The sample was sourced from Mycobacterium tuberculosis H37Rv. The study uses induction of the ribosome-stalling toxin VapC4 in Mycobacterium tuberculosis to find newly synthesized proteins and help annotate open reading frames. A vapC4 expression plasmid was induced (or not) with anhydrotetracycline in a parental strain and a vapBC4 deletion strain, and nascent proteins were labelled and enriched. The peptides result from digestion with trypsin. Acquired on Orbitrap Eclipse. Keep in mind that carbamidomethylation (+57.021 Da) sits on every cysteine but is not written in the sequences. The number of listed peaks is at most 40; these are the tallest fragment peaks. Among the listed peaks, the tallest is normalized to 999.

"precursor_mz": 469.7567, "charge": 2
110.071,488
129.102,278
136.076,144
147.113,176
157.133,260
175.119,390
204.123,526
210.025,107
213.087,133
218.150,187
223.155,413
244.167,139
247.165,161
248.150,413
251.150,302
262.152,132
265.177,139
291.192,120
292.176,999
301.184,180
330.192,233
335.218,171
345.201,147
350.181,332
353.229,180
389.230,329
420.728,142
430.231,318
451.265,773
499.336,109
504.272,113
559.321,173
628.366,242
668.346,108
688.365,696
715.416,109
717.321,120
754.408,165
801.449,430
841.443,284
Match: HLEAALER, probable, 95%
Modifications: none; Chemical formula: C40H67N13O13; Calculated monoisotopic mass: 937.4981 Da; Precursor error: +0.8 ppm; Explained intensity: 27%; Cleavages seen: 4 of 7; From protein: HTH-type transcriptional regulator Rv2324 (Rv2324, P71888); Measured neutral mass: 937.499 Da
Fragment ions: {"688.37": "y6", "110.07": "H immonium", "801.45": "y7", "223.16": "a2", "175.12": "y1", "251.15": "b2", "559.32": "y5"}